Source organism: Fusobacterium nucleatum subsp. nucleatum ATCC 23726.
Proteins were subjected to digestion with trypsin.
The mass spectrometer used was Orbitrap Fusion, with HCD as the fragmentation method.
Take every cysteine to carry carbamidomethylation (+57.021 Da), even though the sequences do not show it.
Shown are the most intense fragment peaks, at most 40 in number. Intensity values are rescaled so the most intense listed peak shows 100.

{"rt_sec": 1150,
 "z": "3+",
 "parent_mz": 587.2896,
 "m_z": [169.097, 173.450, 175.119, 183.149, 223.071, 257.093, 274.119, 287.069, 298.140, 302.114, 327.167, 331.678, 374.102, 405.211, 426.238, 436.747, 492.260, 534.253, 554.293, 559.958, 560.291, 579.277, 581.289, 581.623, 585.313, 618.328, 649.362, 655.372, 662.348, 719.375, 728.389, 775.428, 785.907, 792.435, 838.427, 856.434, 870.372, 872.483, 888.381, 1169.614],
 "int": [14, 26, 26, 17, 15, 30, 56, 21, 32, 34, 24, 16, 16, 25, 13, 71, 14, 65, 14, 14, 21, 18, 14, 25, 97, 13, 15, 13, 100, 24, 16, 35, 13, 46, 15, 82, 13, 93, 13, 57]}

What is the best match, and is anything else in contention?
[Acetyl]-M[Oxidation]DSAKPAEPLKETER
Chance of being right: 90%
Alternatives: none

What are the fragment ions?
175.119 [y1], 405.211 [y3], 534.253 [y4], 662.348 [y5], 331.678 [y5^2], 775.428 [y6], 872.483 [y7], 436.747 [y7^2], 1169.614 [y10], 585.313 [y10^2], 649.362 [y11^2], 728.389 [y13^2], 785.907 [y14^2], 888.381 [b8], 492.260 [y8-H2O^2], 287.069 [b2-H2O], 374.102 [b3-H2O], 870.372 [b8-H2O], 581.289 [p-H2O^3], 169.097 [int(PA)], 298.140 [int(PAE)], 426.238 [int(KPAE)], 581.623 [p-H2O^3+i]

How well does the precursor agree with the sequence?
The deviation from the calculated m/z of 587.2892 is +0.7 ppm.

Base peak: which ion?
The ion at m/z 662.348 is y5, corresponding to the last 5 residues (KETER), charge 1+.

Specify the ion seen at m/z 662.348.
It is y5 at m/z 662.348: the last 5 residues (KETER), charge 1+.

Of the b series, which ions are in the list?
b8.